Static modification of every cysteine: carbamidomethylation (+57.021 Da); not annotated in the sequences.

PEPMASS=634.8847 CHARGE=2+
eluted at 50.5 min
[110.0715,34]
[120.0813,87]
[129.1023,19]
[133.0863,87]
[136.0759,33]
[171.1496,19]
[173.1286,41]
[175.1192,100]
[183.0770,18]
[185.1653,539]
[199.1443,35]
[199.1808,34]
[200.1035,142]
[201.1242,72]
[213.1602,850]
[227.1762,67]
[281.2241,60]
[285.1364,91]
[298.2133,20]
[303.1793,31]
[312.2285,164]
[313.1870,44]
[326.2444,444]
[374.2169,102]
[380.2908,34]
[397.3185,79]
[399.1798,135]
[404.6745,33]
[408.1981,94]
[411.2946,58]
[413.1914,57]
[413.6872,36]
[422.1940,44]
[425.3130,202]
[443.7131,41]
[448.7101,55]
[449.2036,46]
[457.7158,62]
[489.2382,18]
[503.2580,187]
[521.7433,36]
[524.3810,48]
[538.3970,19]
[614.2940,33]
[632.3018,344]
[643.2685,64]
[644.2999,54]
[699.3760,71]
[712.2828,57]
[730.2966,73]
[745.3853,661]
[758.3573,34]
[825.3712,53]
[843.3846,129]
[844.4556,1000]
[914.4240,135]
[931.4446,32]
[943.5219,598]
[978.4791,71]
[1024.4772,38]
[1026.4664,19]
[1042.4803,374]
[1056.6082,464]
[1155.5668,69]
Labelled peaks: {"y(1) +R": 175.1192, "y(2) +Q": 303.1793, "y(3) +A": 374.2169, "y(4) +E": 503.2580, "y(5) +E": 632.3018, "y(6) +L": 745.3853, "y(7) +V": 844.4556, "y(8) +V": 943.5219, "y(9) +L": 1056.6082, "b(2) +VL": 213.1602, "b(3) +L": 326.2444, "b(4) +V": 425.3130, "b(5) +V": 524.3810, "y(5)-H2O": 614.2940, "a(2)": 185.1653, "a(4)": 397.3185, "int. VV-CO": 171.1496, "int. VV": 199.1443, "int. LL-CO": 199.1808, "int. AQ": 200.1035, "int. LL": 227.1762, "int. LVV": 312.2285}
Proposed sequence: VLLVVLEEAQR, almost certain
Modifications: none
Chemical formula: C57H101N15O17
Calculated monoisotopic mass: 1267.7500 Da
Source protein: Cobalamin binding intrinsic factor (CBLIF, P27352)
Residues: 342-352
Residues whose order the peaks leave open: V1-L2

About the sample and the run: Taxonomy: Homo sapiens. The technique used to fragment the peptides was HCD.